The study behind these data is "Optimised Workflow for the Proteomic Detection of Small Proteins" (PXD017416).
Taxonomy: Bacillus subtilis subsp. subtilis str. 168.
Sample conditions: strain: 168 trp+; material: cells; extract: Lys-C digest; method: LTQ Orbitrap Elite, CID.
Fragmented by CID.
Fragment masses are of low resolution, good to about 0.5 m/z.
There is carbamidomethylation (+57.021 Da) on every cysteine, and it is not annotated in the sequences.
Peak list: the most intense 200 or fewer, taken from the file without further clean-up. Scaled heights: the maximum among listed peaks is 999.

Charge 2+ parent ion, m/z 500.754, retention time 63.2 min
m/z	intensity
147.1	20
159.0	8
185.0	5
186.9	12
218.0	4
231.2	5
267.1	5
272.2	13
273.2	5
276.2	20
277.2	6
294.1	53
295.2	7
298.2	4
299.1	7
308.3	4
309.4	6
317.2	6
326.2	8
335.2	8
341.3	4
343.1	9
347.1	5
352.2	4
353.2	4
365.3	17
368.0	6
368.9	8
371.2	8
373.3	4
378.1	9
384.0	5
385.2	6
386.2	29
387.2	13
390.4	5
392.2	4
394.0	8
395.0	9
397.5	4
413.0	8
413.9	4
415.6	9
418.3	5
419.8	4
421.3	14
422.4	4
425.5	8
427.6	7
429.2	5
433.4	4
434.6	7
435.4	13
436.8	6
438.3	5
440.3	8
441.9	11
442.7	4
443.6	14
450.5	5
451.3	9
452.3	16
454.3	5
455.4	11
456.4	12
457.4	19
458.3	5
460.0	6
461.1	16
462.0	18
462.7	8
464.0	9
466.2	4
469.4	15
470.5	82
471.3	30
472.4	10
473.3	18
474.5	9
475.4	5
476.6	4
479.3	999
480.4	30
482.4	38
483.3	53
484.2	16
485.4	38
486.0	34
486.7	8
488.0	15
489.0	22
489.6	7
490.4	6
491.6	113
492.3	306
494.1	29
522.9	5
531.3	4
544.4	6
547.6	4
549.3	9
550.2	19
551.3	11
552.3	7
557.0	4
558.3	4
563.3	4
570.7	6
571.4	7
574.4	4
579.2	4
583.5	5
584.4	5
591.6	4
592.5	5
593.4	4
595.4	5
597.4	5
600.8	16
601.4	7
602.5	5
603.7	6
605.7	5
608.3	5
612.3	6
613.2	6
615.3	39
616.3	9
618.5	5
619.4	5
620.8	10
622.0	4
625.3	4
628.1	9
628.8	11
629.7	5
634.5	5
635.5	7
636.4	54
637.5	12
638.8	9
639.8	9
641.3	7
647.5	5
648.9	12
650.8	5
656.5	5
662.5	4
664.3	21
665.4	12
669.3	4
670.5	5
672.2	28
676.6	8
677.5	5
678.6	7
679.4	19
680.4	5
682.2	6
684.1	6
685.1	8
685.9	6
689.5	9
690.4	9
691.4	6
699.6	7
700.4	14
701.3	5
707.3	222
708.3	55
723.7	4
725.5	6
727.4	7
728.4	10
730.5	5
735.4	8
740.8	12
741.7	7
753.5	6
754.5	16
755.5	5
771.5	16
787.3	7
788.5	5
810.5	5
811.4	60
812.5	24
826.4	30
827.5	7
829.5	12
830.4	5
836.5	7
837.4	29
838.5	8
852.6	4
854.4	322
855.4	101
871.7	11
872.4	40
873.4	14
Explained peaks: y2-H2O at 276.2, y2 at 294.1, b2 at 386.2, parent-H2O²⁺ at 491.6, y5 at 615.3, y5+i at 616.3, b4 at 636.4, b4+i at 637.5, b5 at 707.3, b5+i at 708.3, a6 at 826.4, b6-NH3 at 837.4, b6-NH3+i at 838.5, b6 at 854.4, b6+i at 855.4
Best match: [Carbamyl]-WRYSAFK
Confidence: 85%
Chemical formula: C48H65N13O11
Bonds covered: 4 of 6
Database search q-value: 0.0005
From protein: Isochorismatase (dhbB, P45743)
Position in protein: 124-130
Protein's organism: Bacillus subtilis
Precursor neutral mass: 999.493 Da
Stretches of unproven order: W1-R2, Y3-S4